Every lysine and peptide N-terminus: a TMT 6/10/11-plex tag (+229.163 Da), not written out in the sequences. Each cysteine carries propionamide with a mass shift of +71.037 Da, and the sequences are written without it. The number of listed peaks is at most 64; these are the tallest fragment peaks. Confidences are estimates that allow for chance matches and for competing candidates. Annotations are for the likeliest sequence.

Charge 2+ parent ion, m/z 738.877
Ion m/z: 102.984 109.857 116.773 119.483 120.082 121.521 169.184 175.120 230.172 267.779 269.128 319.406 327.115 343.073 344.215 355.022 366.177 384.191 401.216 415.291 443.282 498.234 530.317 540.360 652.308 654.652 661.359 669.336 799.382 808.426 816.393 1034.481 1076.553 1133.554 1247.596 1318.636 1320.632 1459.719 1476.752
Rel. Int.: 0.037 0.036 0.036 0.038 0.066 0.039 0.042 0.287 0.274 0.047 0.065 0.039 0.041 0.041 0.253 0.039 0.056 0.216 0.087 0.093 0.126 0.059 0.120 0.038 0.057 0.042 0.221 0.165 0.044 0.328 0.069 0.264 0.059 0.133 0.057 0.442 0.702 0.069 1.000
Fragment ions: 175.120 y(1) | 401.216 y(3) | 669.336 y(6) | 1034.481 y(9) | 1133.554 y(10) | 344.215 b(1) | 443.282 b(2) | 530.317 b(3) | 661.359 b(4) | 808.426 b(5) | 1076.553 b(8) | 384.191 y(3)-NH3 | 498.234 y(4)-NH3 | 652.308 y(6)-NH3 | 799.382 y(7)-NH3 | 415.291 a(2) | 1476.752 precursor | 269.128 PGN internal | 366.177 PGNP internal | 120.082 F immonium | 230.172 cleaved tag
Likeliest peptide: NVSMFPGNPER
Match confidence: 0.99
Next best: none
Elemental formula: C61[13C]4H102N17[15N]O19S; Bond coverage: 7 of 10; Protein: Solute carrier family 12 member 5 (Slc12a5, Q91V14); Protein's organism: Mus musculus

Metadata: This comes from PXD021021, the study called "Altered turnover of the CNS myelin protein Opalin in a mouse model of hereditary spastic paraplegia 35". The sample analysed here came from Mus musculus. Experimental condition: material: brain myelin; mixed conditions: wild type and FA2H knockout at 6, 13 and 17 months. The digestion used trypsin. The peptides were measured on LTQ Orbitrap Velos. The peak lists were processed by MaxQuant, which moves fragments of known charge to their 1+ m/z.